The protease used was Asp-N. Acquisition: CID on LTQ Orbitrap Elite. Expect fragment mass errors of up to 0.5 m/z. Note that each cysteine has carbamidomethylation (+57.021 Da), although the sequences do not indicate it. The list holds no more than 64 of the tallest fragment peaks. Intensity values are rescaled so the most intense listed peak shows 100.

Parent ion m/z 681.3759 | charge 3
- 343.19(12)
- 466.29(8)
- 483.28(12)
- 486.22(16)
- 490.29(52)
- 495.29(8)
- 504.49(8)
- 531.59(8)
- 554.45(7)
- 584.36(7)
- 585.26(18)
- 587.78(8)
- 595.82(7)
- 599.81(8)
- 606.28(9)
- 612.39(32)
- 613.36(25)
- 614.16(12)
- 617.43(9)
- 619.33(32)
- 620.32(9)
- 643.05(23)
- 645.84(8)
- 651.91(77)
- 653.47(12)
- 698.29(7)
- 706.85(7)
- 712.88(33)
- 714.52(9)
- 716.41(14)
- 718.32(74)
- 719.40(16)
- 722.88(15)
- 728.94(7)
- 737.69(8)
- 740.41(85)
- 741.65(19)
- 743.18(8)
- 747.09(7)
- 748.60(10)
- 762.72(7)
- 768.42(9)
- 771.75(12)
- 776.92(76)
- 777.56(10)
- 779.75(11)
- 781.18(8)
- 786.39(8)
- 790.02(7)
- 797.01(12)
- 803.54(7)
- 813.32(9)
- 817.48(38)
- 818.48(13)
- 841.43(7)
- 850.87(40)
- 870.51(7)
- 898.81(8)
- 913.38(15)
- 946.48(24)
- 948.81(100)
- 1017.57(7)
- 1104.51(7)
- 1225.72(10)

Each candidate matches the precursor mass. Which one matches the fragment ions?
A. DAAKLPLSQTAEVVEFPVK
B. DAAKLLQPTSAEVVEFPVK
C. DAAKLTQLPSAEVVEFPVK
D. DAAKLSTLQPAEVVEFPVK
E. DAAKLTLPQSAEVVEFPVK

The answer is DAAKLLQPTSAEVVEFPVK, option B.

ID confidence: 0.99
Explained peaks:
343.19 → y3+
490.29 → y4+
504.49 → b10-H2O++
584.36 → a6+
612.39 → b6+
619.33 → y5+
620.32 → y5+ M+1
643.05 → y12-H2O++ or y18+++
651.91 → y12++
706.85 → y13-H2O++
712.88 → b14++
718.32 → y6+
719.40 → y6+ M+1
740.41 → b7+
776.92 → b15++
817.48 → y7+
818.48 → y7+ M+1
841.43 → b16-H2O++
850.87 → b16++
898.81 → b17++
946.48 → y8+
948.81 → b18++
1017.57 → y9+
1104.51 → y10+
1225.72 → b12+